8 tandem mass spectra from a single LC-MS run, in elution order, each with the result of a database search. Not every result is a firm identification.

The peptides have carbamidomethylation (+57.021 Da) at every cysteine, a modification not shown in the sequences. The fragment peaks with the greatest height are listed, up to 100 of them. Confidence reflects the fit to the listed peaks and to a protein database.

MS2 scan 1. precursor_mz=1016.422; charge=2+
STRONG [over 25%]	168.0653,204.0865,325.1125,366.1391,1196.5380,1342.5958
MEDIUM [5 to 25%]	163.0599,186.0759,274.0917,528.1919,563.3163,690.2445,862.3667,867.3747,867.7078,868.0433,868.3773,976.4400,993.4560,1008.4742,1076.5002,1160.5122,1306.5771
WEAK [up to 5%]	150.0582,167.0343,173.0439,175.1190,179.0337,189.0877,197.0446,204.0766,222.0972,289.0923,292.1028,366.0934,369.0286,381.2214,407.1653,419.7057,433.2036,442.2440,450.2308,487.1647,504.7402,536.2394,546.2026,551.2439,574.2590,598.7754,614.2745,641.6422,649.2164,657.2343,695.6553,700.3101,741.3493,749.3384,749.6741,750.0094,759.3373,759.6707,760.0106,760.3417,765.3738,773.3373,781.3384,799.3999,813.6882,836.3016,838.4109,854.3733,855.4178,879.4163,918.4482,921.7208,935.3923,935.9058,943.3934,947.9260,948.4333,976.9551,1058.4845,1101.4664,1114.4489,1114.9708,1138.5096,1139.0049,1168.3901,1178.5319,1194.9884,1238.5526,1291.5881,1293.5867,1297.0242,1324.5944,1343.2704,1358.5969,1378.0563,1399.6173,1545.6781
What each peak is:
| m/z | ion |
|---|---|
| 204.0865 | HexNAc oxonium |
| 1196.5380 | Y1 |
| 168.0653 | HexNAc-2H2O oxonium |
| 1342.5958 | Y1+Fuc |
| 366.1391 | HexHexNAc oxonium |
| 186.0759 | HexNAc-H2O oxonium |
| 993.4560 | Y0 |
| 528.1919 | Hex2HexNAc oxonium |
| 862.3667 | Y4 2+ |
| 563.3163 | y5 |
| 943.3934 | Y5 2+ |
| 1399.6173 | Y2 |
| 781.3384 | Y3 2+ |
| 700.3101 | Y2 2+ |
| 450.2308 | y4 |
| 773.3373 | Y2+Fuc 2+ |
| 879.4163 | y8 |
| 1545.6781 | Y2+Fuc |
| 765.3738 | y7 |
| 175.1190 | y1 |
| 598.7754 | Y1 2+ |
| 189.0877 | internal ST |
| 433.2036 | y4-NH3 |
Best candidate: NNSDISSTR with an N-glycan of about 1038 Da, composition not settled
Chance of being right: 90%
Runners-up: none close

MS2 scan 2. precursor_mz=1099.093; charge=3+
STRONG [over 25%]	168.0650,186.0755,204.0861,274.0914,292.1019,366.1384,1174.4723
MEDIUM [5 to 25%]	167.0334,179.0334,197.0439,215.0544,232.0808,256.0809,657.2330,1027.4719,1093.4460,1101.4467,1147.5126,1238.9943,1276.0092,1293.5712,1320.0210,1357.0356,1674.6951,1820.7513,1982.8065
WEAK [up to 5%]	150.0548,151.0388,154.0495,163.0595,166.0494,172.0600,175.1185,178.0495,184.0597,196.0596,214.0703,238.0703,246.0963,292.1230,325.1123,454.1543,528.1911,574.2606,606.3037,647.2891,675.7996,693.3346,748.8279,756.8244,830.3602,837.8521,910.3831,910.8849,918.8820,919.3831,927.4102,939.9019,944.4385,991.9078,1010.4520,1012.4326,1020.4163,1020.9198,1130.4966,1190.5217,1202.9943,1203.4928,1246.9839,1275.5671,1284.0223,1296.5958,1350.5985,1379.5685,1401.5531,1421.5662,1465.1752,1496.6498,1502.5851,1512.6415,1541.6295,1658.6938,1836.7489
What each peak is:
| m/z | ion |
|---|---|
| 274.0914 | NeuAc-H2O oxonium |
| 204.0861 | HexNAc oxonium |
| 366.1384 | HexHexNAc oxonium |
| 168.0650 | HexNAc-2H2O oxonium |
| 292.1019 | NeuAc oxonium |
| 186.0755 | HexNAc-H2O oxonium |
| 657.2330 | HexHexNAcNeuAc oxonium |
| 1147.5126 | Y1 |
| 1293.5712 | Y1+Fuc |
| 1674.6951 | Y4 |
| 574.2606 | Y1 2+ |
| 1512.6415 | Y3 |
| 837.8521 | Y4 2+ |
| 1836.7489 | Y5 |
| 1496.6498 | Y2+Fuc |
| 944.4385 | Y0 |
| 675.7996 | Y2 2+ |
| 756.8244 | Y3 2+ |
| 528.1911 | Hex2HexNAc oxonium |
| 647.2891 | Y1+Fuc 2+ |
| 1350.5985 | Y2 |
| 919.3831 | Y5 2+ M+1 |
| 693.3346 | y6 |
| 918.8820 | Y5 2+ |
| 175.1185 | y1 |
| 748.8279 | Y2+Fuc 2+ |
| 606.3037 | y5 |
Best candidate: HN[Glycan:HexNAc4Hex5Fuc1NeuAc2]STGCLR
Chance of being right: 90%
Runners-up: none close
Cleavages seen: 3 of 7

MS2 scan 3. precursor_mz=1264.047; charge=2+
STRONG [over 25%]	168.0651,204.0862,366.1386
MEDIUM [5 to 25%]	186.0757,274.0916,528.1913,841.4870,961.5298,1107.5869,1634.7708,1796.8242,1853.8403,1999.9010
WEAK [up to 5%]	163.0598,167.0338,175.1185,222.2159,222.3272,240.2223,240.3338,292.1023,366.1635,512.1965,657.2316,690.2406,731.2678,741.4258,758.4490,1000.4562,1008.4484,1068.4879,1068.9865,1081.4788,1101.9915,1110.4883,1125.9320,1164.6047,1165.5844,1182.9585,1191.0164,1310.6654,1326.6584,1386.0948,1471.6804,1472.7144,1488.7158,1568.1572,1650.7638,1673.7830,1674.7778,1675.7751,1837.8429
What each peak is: none made
Best candidate: no peptide assigned

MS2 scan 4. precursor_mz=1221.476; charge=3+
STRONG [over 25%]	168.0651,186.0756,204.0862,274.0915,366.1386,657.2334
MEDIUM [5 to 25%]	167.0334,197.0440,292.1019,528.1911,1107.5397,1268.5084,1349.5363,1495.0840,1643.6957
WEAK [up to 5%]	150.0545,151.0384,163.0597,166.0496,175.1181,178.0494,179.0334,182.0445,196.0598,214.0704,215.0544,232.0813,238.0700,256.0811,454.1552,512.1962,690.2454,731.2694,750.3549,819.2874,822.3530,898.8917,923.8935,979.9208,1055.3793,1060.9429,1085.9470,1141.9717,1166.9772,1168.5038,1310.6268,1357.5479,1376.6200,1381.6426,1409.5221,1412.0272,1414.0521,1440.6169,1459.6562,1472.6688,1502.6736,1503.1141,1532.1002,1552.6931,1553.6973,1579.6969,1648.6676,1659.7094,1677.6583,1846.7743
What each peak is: none made
Best candidate: no peptide assigned

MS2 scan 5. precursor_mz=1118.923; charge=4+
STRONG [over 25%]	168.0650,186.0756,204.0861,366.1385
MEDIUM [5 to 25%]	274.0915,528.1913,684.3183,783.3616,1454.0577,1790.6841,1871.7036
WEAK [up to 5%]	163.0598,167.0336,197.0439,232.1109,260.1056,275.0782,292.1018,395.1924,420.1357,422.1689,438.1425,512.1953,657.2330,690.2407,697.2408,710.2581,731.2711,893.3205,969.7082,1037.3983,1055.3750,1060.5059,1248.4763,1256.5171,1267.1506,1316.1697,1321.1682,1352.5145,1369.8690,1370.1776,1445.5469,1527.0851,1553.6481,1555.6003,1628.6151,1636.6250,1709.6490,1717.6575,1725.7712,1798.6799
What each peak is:
| m/z | ion |
|---|---|
| 366.1385 | HexHexNAc oxonium |
| 204.0861 | HexNAc oxonium |
| 168.0650 | HexNAc-2H2O oxonium |
| 186.0756 | HexNAc-H2O oxonium |
| 1454.0577 | Y1 2+ |
| 528.1913 | Hex2HexNAc oxonium |
| 1527.0851 | Y1+Fuc 2+ |
| 232.1109 | a2 |
| 1636.6250 | Y3 2+ |
| 1798.6799 | Y5 2+ |
| 1555.6003 | Y2 2+ |
| 710.2581 | y5 |
| 1352.5145 | Y0 2+ |
| 969.7082 | Y1 3+ |
| 697.2408 | b5 |
| 260.1056 | b2 |
| 512.1953 | HexHexNAcFuc oxonium |
| 420.1357 | b3 |
| 438.1425 | internal CNY |
| 1628.6151 | Y2+Fuc 2+ |
| 1037.3983 | Y2 3+ |
| 275.0782 | internal CN |
| 422.1689 | y3 |
Best candidate: CVCNYLGTVQEHCNGSDCQCDK with an N-glycan of about 1769 Da, composition not settled
Chance of being right: 90%
Runners-up: none close

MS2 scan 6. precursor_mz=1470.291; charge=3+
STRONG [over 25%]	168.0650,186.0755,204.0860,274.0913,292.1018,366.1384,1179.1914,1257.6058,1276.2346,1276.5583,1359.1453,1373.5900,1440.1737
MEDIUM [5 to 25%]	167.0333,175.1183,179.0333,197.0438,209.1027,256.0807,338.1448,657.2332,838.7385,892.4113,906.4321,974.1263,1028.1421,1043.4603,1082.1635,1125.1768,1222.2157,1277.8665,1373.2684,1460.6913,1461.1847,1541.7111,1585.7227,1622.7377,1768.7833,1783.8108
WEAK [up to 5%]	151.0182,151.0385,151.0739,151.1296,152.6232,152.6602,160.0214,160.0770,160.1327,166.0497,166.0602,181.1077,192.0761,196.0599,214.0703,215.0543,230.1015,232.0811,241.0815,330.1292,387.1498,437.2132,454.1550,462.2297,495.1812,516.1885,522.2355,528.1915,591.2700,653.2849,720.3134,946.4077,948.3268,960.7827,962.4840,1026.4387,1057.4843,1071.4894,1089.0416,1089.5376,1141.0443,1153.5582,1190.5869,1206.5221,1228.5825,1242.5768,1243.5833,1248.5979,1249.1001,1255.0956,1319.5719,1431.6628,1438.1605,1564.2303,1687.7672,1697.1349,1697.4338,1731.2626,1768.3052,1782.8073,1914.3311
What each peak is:
| m/z | ion |
|---|---|
| 204.0860 | HexNAc oxonium |
| 274.0913 | NeuAc-H2O oxonium |
| 186.0755 | HexNAc-H2O oxonium |
| 366.1384 | HexHexNAc oxonium |
| 1359.1453 | Y1 2+ |
| 168.0650 | HexNAc-2H2O oxonium |
| 1257.6058 | Y0 2+ |
| 292.1018 | NeuAc oxonium |
| 209.1027 | b2 |
| 657.2332 | HexHexNAcNeuAc oxonium |
| 338.1448 | b3 |
| 1043.4603 | y9 |
| 906.4321 | Y1 3+ |
| 175.1183 | y1 |
| 838.7385 | Y0 3+ |
| 462.2297 | y4 |
| 1206.5221 | y10 |
| 720.3134 | y6 |
| 591.2700 | y5 |
| 437.2132 | b4 |
| 181.1077 | a2 |
| 1153.5582 | y20 2+ |
| 1089.5376 | y19 2+ M+1 |
| 528.1915 | Hex2HexNAc oxonium |
| 1026.4387 | y9-NH3 |
| 653.2849 | b6 |
| 522.2355 | y9 2+ |
| 946.4077 | y8 |
| 1089.0416 | y19 2+ |
Best candidate: AHEVSEISVRTVYPPEEETGER with O-linked sugar of composition HexNAc2Hex2NeuAc4 (+1894.646 Da); the site is not settled
Chance of being right: 90%
Runners-up: none close

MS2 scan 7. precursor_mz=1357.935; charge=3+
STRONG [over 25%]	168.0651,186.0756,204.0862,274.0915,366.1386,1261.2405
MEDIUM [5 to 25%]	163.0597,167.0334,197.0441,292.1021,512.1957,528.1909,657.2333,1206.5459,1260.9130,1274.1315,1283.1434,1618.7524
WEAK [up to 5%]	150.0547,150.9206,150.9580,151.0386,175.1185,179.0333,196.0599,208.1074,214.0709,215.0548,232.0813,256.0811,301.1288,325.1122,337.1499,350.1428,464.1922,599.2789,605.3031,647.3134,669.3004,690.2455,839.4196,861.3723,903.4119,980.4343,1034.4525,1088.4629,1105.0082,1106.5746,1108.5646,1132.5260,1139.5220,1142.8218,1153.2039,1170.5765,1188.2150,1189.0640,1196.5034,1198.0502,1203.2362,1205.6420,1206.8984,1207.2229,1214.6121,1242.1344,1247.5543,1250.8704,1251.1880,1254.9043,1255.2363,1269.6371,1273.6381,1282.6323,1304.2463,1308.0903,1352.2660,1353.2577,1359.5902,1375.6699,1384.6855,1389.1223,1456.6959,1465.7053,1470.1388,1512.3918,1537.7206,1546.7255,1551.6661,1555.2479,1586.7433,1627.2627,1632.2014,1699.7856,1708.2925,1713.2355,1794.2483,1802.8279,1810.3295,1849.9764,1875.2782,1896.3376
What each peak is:
| m/z | ion |
|---|---|
| 204.0862 | HexNAc oxonium |
| 366.1386 | HexHexNAc oxonium |
| 168.0651 | HexNAc-2H2O oxonium |
| 274.0915 | NeuAc-H2O oxonium |
| 186.0756 | HexNAc-H2O oxonium |
| 292.1021 | NeuAc oxonium |
| 657.2333 | HexHexNAcNeuAc oxonium |
| 1283.1434 | Y1 2+ M+1 |
| 528.1909 | Hex2HexNAc oxonium |
| 1106.5746 | y10-CH4SO |
| 1627.2627 | Y5 2+ |
| 669.3004 | y5 |
| 1170.5765 | y10 |
| 1282.6323 | Y1 2+ |
| 208.1074 | b2-H2O |
| 839.4196 | y7-CH4SO |
| 605.3031 | y5-CH4SO |
| 647.3134 | b6-NH3 |
| 1205.6420 | y11-CH4SO |
| 175.1185 | y1 |
| 337.1499 | b3-NH3 |
| 903.4119 | y7 |
| 1269.6371 | y11 |
| 1108.5646 | y20-NH3 2+ |
Best candidate: QPQPNVSELVVGPLPHPSYM[Oxidation]R plus an N-glycan near 1711 Da; its composition is open
Chance of being right: 90%
Runners-up: none close

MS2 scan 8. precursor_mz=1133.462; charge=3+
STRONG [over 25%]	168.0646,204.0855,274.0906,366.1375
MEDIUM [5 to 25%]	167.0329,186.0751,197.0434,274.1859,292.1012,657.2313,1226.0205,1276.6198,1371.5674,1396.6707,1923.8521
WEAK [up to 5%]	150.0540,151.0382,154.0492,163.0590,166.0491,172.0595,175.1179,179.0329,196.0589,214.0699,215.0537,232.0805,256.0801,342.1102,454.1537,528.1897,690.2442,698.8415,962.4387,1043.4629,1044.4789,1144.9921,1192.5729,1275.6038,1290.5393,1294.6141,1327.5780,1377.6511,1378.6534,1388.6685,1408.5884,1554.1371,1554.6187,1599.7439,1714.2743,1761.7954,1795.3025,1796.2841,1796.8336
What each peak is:
| m/z | ion |
|---|---|
| 204.0855 | HexNAc oxonium |
| 366.1375 | HexHexNAc oxonium |
| 168.0646 | HexNAc-2H2O oxonium |
| 274.0906 | NeuAc-H2O oxonium |
| 186.0751 | HexNAc-H2O oxonium |
| 657.2313 | HexHexNAcNeuAc oxonium |
| 1396.6707 | Y1 |
| 292.1012 | NeuAc oxonium |
| 1923.8521 | Y4 |
| 274.1859 | y2 |
| 528.1897 | Hex2HexNAc oxonium |
| 1761.7954 | Y3 |
| 1599.7439 | Y2 |
| 175.1179 | y1 |
| 962.4387 | Y4 2+ |
| 1043.4629 | Y5 2+ |
| 698.8415 | Y1 2+ |
Best candidate: TMFPN[Glycan:HexNAc4Hex5NeuAc2]LTDVR
Chance of being right: 90%
Runners-up: none close
Cleavages seen: 2 of 9

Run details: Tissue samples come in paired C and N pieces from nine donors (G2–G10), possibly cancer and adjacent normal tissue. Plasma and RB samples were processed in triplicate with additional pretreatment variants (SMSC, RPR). The sample was digested using trypsin. The technique used to fragment the peptides was HCD.